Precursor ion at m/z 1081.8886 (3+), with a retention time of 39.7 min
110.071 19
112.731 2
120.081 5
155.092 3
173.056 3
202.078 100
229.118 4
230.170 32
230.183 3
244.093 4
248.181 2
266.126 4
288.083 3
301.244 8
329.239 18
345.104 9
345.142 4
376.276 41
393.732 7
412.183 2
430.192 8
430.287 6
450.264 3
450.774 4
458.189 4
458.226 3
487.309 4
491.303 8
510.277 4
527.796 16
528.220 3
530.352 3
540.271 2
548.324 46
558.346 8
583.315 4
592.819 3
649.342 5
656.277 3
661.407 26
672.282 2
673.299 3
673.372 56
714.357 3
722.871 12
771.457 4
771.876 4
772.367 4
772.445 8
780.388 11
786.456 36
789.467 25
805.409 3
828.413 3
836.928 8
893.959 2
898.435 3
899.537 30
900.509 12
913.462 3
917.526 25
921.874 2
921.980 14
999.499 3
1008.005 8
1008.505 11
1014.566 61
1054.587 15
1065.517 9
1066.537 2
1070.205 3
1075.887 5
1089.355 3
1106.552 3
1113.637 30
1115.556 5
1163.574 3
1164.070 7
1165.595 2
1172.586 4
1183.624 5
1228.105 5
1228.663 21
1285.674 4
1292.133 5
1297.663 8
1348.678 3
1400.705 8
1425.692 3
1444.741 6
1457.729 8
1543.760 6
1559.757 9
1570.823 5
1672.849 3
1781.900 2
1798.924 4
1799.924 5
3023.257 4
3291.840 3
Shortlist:
- [TMT6plex]-VTGADIIDVN[Deamidated]GDGIIDFNEHQQIGDK[TMT6plex] isolated at M+1 (confidence 0.90)
Molecular formula: C135[13C]8H226N34[15N]2O49
Theoretical neutral mass: 3241.6508 Da
Matched intensity: 77%
Precursor neutral mass: 3242.644 Da (M+1 peak)
Residues the ladder does not order: none
Identified fragments:
- 376.276: y1 +K[TMT6plex]
- 491.303: y2 +D
- 548.324: y3 +G
- 661.407: y4 +I
- 789.467: y5 +Q
- 917.526: y6 +Q
- 1054.587: y7 +H
- 527.796: y7++
- 1183.624: y8 +E
- 1297.663: y9 +N
- 649.342: y9++
- 1444.741: y10 +F
- 722.871: y10++
- 1559.757: y11 +D
- 780.388: y11++
- 1672.849: y12 +I
- 836.928: y12++
- 921.980: y14++ +GI
- 1008.005: y16++ +GD
- 1065.517: y17++ +N[Deamidated]
- 329.239: b1 +[TMT6plex]-V
- 430.287: b2 +T
- 487.309: b3 +G
- 558.346: b4 +A
- 673.372: b5 +D
- 786.456: b6 +I
- 899.537: b7 +I
- 1014.566: b8 +D
- 1113.637: b9 +V
- 1228.663: b10 +N[Deamidated]
- 1285.674: b11 +G
- 1400.705: b12 +D
- 1457.729: b13 +G
- 1570.823: b14 +I
- 1798.924: b16 +ID
- 1163.574: b20++
- 771.457: y5-H2O
- 772.445: y5-NH3
- 450.264: y6-H2O++
- 583.315: y8-H2O++
- 714.357: y10-NH3++
- 771.876: y11-NH3++
- 828.413: y12-NH3++
- 913.462: y14-NH3++
- 999.499: y16-NH3++
- 1781.900: b16-NH3
- 1425.692: b25-NH3++
- 301.244: a1
- 530.352: a4
- 1075.887: precursor-NH3+++
- 173.056: int N[Deamidated]G
- 229.118: int DI
- 244.093: int NE
- 266.126: int HQ
- 288.083: int N[Deamidated]GD
- 345.104: int N[Deamidated]GDG
- 345.142: int TGAD
- 528.220: int FNEH
- 110.071: Imm-H
- 120.081: Imm-F
- 230.170: whole tag
- 1008.505: y16++ 13C
- 1164.070: b20++ 13C
- 1799.924: b16 13C

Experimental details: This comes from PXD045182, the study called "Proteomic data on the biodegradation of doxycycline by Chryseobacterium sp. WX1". The material is from Chryseobacterium sp. P567. Cells lysed in 8 M urea/1% SDS with sonication, BCA quantified, reduced, alkylated, digested; peptides TMT-labelled, pooled, fractionated by high-pH C18 UPLC; fractions analysed on Orbitrap Exploris 480. Proteins were digested with trypsin. Instrument = Orbitrap Exploris 480; fragmentation = HCD.